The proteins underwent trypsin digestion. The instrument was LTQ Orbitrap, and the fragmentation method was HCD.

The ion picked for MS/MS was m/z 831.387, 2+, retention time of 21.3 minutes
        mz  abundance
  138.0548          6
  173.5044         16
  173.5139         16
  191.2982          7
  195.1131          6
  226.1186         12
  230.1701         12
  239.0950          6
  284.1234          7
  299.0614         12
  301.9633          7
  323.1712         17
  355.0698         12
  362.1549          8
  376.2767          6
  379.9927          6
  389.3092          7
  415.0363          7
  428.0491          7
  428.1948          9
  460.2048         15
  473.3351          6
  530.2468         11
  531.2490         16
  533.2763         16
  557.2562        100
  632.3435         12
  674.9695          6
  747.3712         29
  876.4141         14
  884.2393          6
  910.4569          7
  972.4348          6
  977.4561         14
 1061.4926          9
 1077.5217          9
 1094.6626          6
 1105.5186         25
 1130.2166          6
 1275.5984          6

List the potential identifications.
(+229.16)-TSDVN(+0.98)ETQPPQSE (99%)

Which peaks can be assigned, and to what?
195.1131 [internal PP], 226.1186 [internal QP], 230.1701 [intact tag], 323.1712 [internal QPP], 460.2048 [y4], 533.2763 [b3], 557.2562 [y5], 632.3435 [b4], 747.3712 [b5], 876.4141 [b6], 977.4561 [b7], 1077.5217 [a8], 1105.5186 [b8]

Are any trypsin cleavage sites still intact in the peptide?
None.

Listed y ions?
y4 and y5.

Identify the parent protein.
Myosin-10 (MYH10, P35580), residues 1964 to 1976.

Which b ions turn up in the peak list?
b3, b4, b5, b6, b7 and b8.